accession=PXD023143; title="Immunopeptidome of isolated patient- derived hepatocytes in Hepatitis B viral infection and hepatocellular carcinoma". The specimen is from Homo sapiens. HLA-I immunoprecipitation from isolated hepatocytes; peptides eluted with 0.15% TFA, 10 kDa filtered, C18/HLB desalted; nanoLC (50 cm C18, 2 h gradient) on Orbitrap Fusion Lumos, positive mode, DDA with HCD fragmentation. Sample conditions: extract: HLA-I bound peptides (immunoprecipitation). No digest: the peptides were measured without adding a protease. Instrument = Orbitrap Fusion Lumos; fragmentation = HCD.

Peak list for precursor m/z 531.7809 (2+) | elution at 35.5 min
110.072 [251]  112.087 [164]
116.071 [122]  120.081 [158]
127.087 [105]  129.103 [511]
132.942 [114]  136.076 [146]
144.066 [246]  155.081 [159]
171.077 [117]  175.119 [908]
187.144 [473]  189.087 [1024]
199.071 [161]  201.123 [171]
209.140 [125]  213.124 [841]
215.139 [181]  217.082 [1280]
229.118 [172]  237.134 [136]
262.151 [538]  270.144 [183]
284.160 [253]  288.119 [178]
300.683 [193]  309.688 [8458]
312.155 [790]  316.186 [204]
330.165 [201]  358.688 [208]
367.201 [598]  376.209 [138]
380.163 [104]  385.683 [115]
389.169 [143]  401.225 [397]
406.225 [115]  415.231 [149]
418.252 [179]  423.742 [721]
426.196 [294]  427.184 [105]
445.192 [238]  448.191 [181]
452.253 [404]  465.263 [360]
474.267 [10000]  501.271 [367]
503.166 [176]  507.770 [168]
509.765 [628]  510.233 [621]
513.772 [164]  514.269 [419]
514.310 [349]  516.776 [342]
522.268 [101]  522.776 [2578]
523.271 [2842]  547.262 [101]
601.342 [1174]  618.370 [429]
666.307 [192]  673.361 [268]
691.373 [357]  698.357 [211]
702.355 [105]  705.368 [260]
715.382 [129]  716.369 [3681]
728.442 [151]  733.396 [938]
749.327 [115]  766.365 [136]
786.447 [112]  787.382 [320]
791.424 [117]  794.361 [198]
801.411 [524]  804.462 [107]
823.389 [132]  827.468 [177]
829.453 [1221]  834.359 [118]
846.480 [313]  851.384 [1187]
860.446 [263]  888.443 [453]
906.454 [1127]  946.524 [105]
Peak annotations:
* 175.119 = y1
* 262.151 = y2
* 418.252 = y3
* 618.370 = y5
* 309.688 = y5²⁺
* 733.396 = y6
* 367.201 = y6²⁺
* 846.480 = y7
* 423.742 = y7²⁺
* 474.267 = y8²⁺
* 217.082 = b2
* 330.165 = b3
* 445.192 = b4
* 801.411 = b7
* 888.443 = b8
* 401.225 = y3-NH3
* 514.310 = y4-NH3
* 601.342 = y5-NH3
* 300.683 = y5-H2O²⁺
* 715.382 = y6-H2O
* 716.369 = y6-NH3
* 358.688 = y6-NH3²⁺
* 829.453 = y7-NH3
* 415.231 = y7-NH3²⁺
* 465.263 = y8-H2O²⁺
* 199.071 = b2-H2O
* 312.155 = b3-H2O
* 427.184 = b4-H2O
* 189.087 = a2
* 860.446 = a8
* 522.776 = parent-H2O²⁺
* 523.271 = parent-NH3²⁺
* 187.144 = int TI-CO
* 201.123 = int SL
* 215.139 = int TI
* 229.118 = int ID
* 112.087 = Imm-R-NH3
Candidate sequences: {"DTIDSLRSR": "99%"}
PTMs: none
Monoisotopic mass: 1061.5465 Da
Precursor mass error: +0.7 ppm
Share of listed intensity explained: 75%
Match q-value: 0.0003
Protein match: Sterile alpha motif domain-containing protein 1 (SAMD1, Q6SPF0)
Measured neutral mass: 1061.547 Da
Stretches of unproven order: S5-L6